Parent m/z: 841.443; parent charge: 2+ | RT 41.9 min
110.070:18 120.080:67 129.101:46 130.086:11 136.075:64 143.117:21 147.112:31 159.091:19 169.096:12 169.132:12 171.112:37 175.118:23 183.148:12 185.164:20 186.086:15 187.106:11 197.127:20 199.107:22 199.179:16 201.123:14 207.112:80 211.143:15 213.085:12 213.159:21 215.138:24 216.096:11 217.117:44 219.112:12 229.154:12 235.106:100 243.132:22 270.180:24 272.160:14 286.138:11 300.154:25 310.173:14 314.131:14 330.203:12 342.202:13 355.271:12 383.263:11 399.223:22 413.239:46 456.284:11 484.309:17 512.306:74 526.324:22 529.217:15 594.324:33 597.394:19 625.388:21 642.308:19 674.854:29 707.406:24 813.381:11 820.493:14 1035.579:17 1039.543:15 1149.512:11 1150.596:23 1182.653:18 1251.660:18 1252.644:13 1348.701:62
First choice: SFVPTDSQIIGQVYK (prob. 0.99)
Molecular formula: C77H120N18O24; Matched intensity: 43%; Order not fixed by the main ion series: S1-F2, S7-Q8, G11-V13
Fragment assignments:
147.11 → y1+
310.17 → y2+
594.32 → y5+
707.41 → y6+
820.49 → y7+
1035.58 → y9+
1150.60 → y10+
1251.66 → y11+
1348.70 → y12+
674.85 → y12++
235.11 → b2+
129.10 → y1-H2O+
130.09 → y1-NH3+
207.11 → a2+
314.13 → int PTD
642.31 → int PTDSQI
120.08 → Imm-F
136.08 → Imm-Y

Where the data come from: Conditions of this sample: organism: human gut metagenome; material: feces (ex vivo cultured gut microbiota). Digestion: trypsin. Instrument = Orbitrap Exploris 480; fragmentation = HCD.